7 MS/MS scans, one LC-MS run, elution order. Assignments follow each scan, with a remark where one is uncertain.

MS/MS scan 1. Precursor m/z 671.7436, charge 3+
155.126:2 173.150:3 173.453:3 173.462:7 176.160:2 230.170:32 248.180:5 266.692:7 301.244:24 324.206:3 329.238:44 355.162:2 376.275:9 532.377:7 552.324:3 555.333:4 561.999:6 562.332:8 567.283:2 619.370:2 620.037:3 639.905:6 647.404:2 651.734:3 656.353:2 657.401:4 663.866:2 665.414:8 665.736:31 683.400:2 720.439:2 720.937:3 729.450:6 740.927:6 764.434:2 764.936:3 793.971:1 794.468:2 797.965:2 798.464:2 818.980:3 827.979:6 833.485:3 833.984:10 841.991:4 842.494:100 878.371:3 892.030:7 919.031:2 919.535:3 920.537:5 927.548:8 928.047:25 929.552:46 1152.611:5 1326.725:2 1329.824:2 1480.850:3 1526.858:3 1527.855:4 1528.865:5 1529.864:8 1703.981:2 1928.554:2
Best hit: [TMT6plex]-VPEQPVK[TMT6plex]EDRK[TMT6plex] picked at isotope +1
Conf.: 99%
Other contenders: -
Modifications: a TMT 6/10/11-plex tag on the N-terminus, a TMT 6/10/11-plex tag on K7 and a TMT 6/10/11-plex tag on K11; Share of listed intensity explained: 63%; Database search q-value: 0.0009; Protein: A-kinase anchor protein 3 (AKAP3, O75969); Position in protein: 617-627; Organism: Homo sapiens
Marked peaks:
842.494: y10²⁺
329.238: b1
230.170: tag ion
665.736: precursor-NH3³⁺
301.244: a1
833.984: y10-NH3²⁺
376.275: y1
562.332: y10³⁺+i
665.414: y7²⁺
532.377: y2
266.692: y2²⁺
740.927: b9²⁺
561.999: y10³⁺
729.450: y8²⁺
555.333: b3
818.980: b10²⁺
1480.850: b9
324.206: y3²⁺
720.937: y8-NH3²⁺
833.485: y10-H2O²⁺
683.400: b4
1329.824: y7
647.404: y3
794.468: y9²⁺+i
720.439: y8-H2O²⁺
355.162: internal PEQ
793.971: y9²⁺

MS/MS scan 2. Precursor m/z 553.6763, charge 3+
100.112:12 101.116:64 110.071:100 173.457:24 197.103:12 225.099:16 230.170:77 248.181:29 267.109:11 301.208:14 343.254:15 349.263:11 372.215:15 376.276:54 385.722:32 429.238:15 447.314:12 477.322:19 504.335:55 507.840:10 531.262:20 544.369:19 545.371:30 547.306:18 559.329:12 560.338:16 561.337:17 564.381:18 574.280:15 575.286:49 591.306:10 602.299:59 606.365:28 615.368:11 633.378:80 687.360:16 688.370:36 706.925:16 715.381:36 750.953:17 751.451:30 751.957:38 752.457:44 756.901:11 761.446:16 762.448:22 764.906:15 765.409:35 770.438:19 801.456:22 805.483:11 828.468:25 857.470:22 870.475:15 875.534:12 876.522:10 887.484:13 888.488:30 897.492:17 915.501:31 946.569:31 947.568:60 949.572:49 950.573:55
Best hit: [TMT6plex]-EGDIPK[TMT6plex]SPK[TMT6plex] picked at isotope +1
Conf.: 35%
Other contenders: [TMT6plex]-LESEHK[TMT6plex]TK[TMT6plex] [20%]; anything else [45%]
Marked peaks for the leading candidate:
230.170: tag ion
376.276: y1
531.262: b3
564.381: y6²⁺
507.840: y5²⁺

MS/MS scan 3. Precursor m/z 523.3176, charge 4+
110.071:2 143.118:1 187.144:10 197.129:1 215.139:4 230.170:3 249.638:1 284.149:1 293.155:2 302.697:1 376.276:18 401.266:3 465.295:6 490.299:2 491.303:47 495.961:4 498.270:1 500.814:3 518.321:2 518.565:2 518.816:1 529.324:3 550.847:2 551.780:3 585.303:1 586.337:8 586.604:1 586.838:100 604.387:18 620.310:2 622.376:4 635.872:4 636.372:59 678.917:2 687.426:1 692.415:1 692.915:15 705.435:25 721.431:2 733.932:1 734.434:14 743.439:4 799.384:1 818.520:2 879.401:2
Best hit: [TMT6plex]-DK[TMT6plex]VQAGDVITIDK[TMT6plex] picked at isotope +1
Conf.: 99%
Other contenders: -
Modifications: a TMT 6/10/11-plex tag on the N-terminus, a TMT 6/10/11-plex tag on K2 and a TMT 6/10/11-plex tag on K13; Share of listed intensity explained: 87%; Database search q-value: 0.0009; Protein: RuvB-like 2 (RUVBL2, Q9Y230); Position in protein: 185-197; Organism: Homo sapiens
Marked peaks:
586.838: b7²⁺
636.372: b8²⁺
491.303: y2
705.435: y4
376.276: y1
604.387: y3
692.915: b9²⁺
734.434: b10-H2O²⁺
187.144: internal IT-CO
465.295: b4²⁺
743.439: b10²⁺
215.139: internal IT
230.170: tag ion
529.324: b6²⁺
401.266: b3²⁺
500.814: b5²⁺
518.565: precursor-H2O⁴⁺
818.520: y5
518.816: precursor-NH3⁴⁺
302.697: y3²⁺
687.426: y4-H2O
197.129: internal IT-H2O

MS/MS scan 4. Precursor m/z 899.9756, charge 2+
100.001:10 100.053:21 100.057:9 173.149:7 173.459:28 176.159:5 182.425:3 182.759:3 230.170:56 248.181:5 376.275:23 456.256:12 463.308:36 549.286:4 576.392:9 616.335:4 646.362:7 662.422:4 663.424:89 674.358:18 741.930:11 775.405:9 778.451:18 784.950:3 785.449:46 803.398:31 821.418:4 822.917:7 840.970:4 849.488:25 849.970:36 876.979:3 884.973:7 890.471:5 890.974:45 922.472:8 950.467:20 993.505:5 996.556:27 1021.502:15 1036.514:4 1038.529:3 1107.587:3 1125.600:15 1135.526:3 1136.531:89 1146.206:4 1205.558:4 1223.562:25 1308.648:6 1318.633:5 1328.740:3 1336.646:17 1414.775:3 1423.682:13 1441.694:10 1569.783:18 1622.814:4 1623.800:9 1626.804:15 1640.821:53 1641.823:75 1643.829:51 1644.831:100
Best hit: [TMT6plex]-ESK[Succinyl]EFADSISK[TMT6plex]
Conf.: 90%
Other contenders: -
Modifications: a TMT 6/10/11-plex tag on the N-terminus, succinylation on K3 and a TMT 6/10/11-plex tag on K11; Precursor mass error: -2.0 ppm; Share of listed intensity explained: 51%; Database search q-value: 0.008; Protein: A-kinase anchor protein 4 (AKAP4, Q5JQC9); Position in protein: 321-331; Organism: Homo sapiens
Marked peaks:
663.424: y4
1136.531: b7
230.170: tag ion
890.974: precursor-H2O²⁺
463.308: y2
803.398: b4
996.556: y7
849.488: y6
1223.562: b8
376.275: y1
950.467: b5
778.451: y5
674.358: b3
1336.646: b9
1021.502: b6
1125.600: y8
1423.682: b10
576.392: y3
775.405: a4
922.472: a5
646.362: a3
1308.648: a9
1318.633: b9-H2O
993.505: a6
1205.558: b8-H2O
1107.587: y8-H2O

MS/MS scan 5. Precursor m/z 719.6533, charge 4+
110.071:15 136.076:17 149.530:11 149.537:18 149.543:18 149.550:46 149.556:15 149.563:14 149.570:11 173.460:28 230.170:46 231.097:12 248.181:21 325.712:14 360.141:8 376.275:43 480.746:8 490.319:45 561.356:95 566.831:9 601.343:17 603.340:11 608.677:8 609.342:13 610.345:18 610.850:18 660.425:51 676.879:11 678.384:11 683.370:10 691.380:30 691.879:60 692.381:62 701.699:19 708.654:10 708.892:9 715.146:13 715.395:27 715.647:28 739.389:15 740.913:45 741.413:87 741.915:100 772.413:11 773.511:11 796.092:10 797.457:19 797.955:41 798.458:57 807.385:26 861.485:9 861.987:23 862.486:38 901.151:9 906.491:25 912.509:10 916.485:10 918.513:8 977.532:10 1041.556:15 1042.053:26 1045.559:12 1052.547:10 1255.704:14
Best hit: [TMT6plex]-K[TMT6plex]QGGSQSSYVLQTEELVANK[TMT6plex], carrying a sodium ion in place of a proton (+21.982 Da) at an undetermined site
Conf.: 90%
Other contenders: -
Protein: Semenogelin-1 (SEMG1, P04279); Position in protein: 186-205; Organism: Homo sapiens
Marked peaks:
561.356: y3
660.425: y4
230.170: tag ion
740.913: b10²⁺
490.319: y2
376.275: y1
691.380: b9²⁺
715.647: precursor-NH3⁴⁺+i
715.395: precursor-NH3⁴⁺
797.457: b11²⁺
136.076: immonium Y
715.146: precursor-H2O⁴⁺
773.511: y5
1052.547: y17²⁺
916.485: y14²⁺
861.485: b12²⁺

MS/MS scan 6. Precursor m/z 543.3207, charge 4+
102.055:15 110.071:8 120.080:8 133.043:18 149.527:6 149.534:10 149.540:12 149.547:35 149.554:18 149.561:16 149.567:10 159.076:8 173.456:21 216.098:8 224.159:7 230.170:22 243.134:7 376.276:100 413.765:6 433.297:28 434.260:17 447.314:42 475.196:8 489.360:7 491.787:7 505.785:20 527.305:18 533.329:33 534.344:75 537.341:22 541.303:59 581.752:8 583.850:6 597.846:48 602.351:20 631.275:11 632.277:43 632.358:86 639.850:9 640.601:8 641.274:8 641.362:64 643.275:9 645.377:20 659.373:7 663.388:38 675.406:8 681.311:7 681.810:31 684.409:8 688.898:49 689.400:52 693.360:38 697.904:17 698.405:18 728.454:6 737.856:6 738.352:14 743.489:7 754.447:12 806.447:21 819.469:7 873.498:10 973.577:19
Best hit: WK[TMT6plex]DLTHAISILESAK[TMT6plex]
Conf.: 99%
Other contenders: -
Modifications: a TMT 6/10/11-plex tag on K2 and a TMT 6/10/11-plex tag on K15; Precursor mass error: -1.2 ppm; Share of listed intensity explained: 56%; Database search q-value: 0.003
Marked peaks:
376.276: y1
632.358: b9-H2O²⁺
534.344: y3
641.362: b9²⁺
541.303: b7²⁺
689.400: b10-H2O²⁺+i
688.898: b10-H2O²⁺
597.846: b8²⁺
447.314: y2
663.388: y4
230.170: tag ion
645.377: y4-H2O
505.785: b6²⁺
698.405: b10²⁺+i
697.904: b10²⁺
102.055: immonium E
754.447: b11²⁺
873.498: b5
110.071: immonium H
159.076: internal SA
243.134: internal LE
659.373: b3
224.159: y2²⁺

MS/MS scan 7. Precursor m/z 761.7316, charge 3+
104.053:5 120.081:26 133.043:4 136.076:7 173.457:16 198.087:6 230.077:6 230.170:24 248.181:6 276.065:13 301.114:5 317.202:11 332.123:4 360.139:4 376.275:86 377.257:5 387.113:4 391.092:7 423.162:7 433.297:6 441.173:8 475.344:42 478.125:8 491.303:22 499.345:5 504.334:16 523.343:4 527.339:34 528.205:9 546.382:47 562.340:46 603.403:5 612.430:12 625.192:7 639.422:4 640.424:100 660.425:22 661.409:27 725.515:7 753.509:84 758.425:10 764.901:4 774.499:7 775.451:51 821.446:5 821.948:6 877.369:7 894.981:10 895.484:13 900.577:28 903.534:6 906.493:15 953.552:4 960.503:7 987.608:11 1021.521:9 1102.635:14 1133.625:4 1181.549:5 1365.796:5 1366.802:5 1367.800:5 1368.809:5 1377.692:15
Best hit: [TMT6plex]-SPLIIFSDC[Carbamidomethyl]DMNN[Deamidated]AVK[TMT6plex]
Conf.: 75%
Other contenders: [TMT6plex]-SPLIIFSDC[Carbamidomethyl]DMN[Deamidated]NAVK[TMT6plex] [25%]
Protein: 4-trimethylaminobutyraldehyde dehydrogenase (ALDH9A1, P49189); Position in protein: 259-274; Organism: Homo sapiens
Marked peaks for the leading candidate:
640.424: b4
376.275: y1
753.509: b5
775.451: y5
546.382: y3
475.344: y2
527.339: b3
900.577: b6
661.409: y4
120.081: immonium F
230.170: tag ion
1377.692: b10
906.493: y6
1102.635: b8
276.065: internal DC[Carbamidomethyl]
612.430: a4
317.202: b1
987.608: b7
758.425: y5-NH3
1021.521: y7
478.125: internal SDC[Carbamidomethyl]D
391.092: internal DC[Carbamidomethyl]D
725.515: a5
230.077: internal NN[Deamidated]
499.345: a3
301.114: internal NN[Deamidated]A
1181.549: y8
104.053: immonium M
133.043: immonium C(cam)

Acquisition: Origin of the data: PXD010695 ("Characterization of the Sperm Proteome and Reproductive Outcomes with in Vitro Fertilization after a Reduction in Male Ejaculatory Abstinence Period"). Biological source: Homo sapiens. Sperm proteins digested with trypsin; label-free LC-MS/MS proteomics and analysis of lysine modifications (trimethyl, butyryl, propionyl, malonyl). Enzyme used for proteolysis: trypsin. The instrument in this experiment was Orbitrap Fusion; ions were fragmented by HCD.